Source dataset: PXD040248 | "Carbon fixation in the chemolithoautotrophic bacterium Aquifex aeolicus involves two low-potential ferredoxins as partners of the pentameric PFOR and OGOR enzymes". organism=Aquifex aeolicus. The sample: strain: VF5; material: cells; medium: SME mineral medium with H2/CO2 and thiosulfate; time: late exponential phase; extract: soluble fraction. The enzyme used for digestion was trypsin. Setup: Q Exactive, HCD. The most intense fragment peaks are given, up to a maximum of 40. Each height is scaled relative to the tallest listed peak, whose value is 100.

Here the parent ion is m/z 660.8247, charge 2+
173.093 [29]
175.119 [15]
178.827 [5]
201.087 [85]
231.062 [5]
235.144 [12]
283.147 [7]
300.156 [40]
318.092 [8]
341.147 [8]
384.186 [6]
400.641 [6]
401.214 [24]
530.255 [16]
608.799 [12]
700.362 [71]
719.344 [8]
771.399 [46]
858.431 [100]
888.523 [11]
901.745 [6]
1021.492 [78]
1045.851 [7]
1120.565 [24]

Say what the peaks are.
| m/z | ion |
|---|---|
| 858.431 | y8+ |
| 201.087 | b2+ |
| 1021.492 | y9+ |
| 700.362 | y6+ |
| 771.399 | y7+ |
| 300.156 | b3+ |
| 173.093 | a2+ |
| 401.214 | y3+ |
| 1120.565 | y10+ |
| 530.255 | y4+ |
| 175.119 | y1+ |
| 384.186 | y3-NH3+ |

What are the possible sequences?
1. AEVYSAGLEPER 99%

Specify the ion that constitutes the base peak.
The m/z 858.431 peak is y8+, meaning the last 8 residues (SAGLEPER), charge 1+.

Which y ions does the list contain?
y1, y3, y4, y6, y7, y8, y9 and y10.

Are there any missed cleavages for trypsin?
No site was missed.

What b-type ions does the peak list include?
b2 and b3.